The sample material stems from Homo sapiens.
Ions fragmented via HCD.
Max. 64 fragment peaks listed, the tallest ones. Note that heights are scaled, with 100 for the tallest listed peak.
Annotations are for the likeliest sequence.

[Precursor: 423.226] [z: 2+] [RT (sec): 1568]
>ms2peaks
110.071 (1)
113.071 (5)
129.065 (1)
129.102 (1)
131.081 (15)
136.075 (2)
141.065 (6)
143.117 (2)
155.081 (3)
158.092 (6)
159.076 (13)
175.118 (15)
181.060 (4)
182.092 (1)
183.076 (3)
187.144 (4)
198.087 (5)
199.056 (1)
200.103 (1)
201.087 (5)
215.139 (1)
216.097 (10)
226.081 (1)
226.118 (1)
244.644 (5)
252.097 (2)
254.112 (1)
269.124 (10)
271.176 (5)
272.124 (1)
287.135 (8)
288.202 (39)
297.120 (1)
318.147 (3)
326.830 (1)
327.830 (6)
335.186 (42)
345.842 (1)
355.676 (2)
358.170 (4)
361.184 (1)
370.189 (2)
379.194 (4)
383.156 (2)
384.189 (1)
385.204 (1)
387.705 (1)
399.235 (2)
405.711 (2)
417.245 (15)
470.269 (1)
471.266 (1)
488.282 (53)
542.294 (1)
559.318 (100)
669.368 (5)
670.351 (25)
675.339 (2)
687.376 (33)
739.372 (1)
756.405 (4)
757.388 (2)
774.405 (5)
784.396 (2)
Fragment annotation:
- a2, 131.081
- b2-H2O, 141.065
- y1-NH3, 158.092
- b2, 159.076
- y1, 175.118
- int AE-H2O, 183.076
- int SQ-H2O, 198.087
- int QA, 200.103
- int AE, 201.087
- int SQ, 216.097
- y4(2+), 244.644
- int AAE-H2O, 254.112
- b3-H2O, 269.124
- y2-NH3, 271.176
- int AAE, 272.124
- b3, 287.135
- y2, 288.202
- y6-H2O(2+), 335.186
- b4, 358.170
- y7-NH3(2+), 379.194
- y7(2+), 387.705
- y3-H2O, 399.235
- y3, 417.245
- y4-H2O, 470.269
- y4, 488.282
- y5-NH3, 542.294
- y5, 559.318
- y6-H2O, 669.368
- y6-NH3, 670.351
- y6, 687.376
- y7-H2O, 756.405
- y7-NH3, 757.388
- y7, 774.405
Candidate sequences:
1. ASQAAELR 0.99
Calculated mass: 844.4403 Da; Share of listed intensity explained: 88%; Organism: Homo sapiens; Neutral mass: 844.437 Da; Order not fixed by the main ion series: none